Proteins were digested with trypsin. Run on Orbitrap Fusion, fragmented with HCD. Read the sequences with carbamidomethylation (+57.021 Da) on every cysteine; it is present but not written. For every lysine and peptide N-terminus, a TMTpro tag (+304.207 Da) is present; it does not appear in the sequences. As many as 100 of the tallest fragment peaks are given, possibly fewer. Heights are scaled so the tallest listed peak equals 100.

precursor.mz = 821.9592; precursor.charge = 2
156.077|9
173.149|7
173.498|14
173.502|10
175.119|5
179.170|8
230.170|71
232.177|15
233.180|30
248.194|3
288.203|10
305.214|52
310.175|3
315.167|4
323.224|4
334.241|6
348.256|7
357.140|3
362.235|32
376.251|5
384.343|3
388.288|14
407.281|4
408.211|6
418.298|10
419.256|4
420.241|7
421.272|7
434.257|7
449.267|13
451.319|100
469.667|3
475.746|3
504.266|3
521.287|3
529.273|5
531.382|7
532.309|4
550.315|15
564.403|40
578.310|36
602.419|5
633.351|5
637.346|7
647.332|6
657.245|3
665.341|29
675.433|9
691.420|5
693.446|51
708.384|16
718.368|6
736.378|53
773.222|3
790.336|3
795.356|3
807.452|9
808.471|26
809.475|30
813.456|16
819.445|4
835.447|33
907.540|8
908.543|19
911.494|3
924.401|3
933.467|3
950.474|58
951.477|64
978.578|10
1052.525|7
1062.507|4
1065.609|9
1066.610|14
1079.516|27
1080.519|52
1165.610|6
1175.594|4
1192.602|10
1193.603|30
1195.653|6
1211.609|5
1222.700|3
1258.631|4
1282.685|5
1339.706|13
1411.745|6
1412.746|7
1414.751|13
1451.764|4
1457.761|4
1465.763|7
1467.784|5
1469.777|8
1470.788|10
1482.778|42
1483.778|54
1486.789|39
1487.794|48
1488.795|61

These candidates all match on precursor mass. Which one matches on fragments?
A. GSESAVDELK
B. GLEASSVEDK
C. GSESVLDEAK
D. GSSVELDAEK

A.

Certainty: confident, 99%
Peak assignments: 451.319 y1, 951.477 b7 isotope, 950.474 b7, 736.378 b5, 305.214 whole tag, 693.446 y3, 564.403 y2, 578.310 b3, 835.447 b6, 362.235 b1, 665.341 b4, 1079.516 b8, 808.471 y4, 708.384 a5, 550.315 a3, 449.267 b2, 1192.602 b9, 978.578 y6, 675.433 y3-H2O, 807.452 a6, 1065.609 y7, 907.540 y5, 637.346 a4, 421.272 a2, 334.241 a1, 718.368 b5-H2O, 647.332 b4-H2O